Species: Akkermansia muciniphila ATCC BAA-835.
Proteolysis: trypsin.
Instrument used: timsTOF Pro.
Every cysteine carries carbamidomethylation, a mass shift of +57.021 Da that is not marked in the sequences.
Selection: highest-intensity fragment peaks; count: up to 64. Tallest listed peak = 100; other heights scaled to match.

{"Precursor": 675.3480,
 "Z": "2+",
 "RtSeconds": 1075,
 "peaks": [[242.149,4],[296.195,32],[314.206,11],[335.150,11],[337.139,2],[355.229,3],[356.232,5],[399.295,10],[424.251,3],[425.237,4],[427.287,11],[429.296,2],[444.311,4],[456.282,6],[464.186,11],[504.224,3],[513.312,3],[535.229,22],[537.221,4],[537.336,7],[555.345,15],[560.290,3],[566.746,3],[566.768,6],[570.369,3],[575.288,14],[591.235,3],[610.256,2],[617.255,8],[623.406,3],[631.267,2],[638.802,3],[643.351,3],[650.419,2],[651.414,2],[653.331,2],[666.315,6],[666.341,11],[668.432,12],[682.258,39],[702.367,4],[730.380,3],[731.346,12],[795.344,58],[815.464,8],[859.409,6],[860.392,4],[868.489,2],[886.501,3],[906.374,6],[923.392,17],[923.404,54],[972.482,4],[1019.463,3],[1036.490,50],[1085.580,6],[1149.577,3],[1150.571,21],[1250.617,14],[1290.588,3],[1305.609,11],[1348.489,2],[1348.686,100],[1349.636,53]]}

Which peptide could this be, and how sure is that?
VTLLQLM[+15.9949]AECR - very high, 99%

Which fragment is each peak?
- 242.149: int. LQ
- 296.195: b(3)-H2O
- 314.206: b(3)
- 335.150: y(2)
- 355.229: int. LLQ
- 399.295: a(4)
- 427.287: b(4)
- 456.282: int. TLLQ
- 464.186: y(3)
- 535.229: y(4)
- 537.336: b(5)-H2O
- 555.345: b(5)
- 566.768: y(9)-NH3++
- 575.288: y(9)++
- 643.351: p-CH4SO++
- 650.419: b(6)-H2O
- 651.414: b(6)-NH3
- 666.341: p-H2O++
- 668.432: b(6)
- 682.258: y(5)
- 731.346: y(6)-CH4SO
- 795.344: y(6)
- 815.464: b(7)
- 859.409: y(7)-CH4SO
- 868.489: b(8)-H2O
- 886.501: b(8)
- 906.374: y(7)-NH3
- 923.404: y(7)
- 972.482: y(8)-CH4SO
- 1019.463: y(8)-NH3
- 1036.490: y(8)
- 1149.577: y(9)
- 1250.617: y(10)

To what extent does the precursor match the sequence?
Since the calculated m/z is 675.3494, the error works out to -2.1 ppm.

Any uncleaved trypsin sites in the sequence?
None were missed.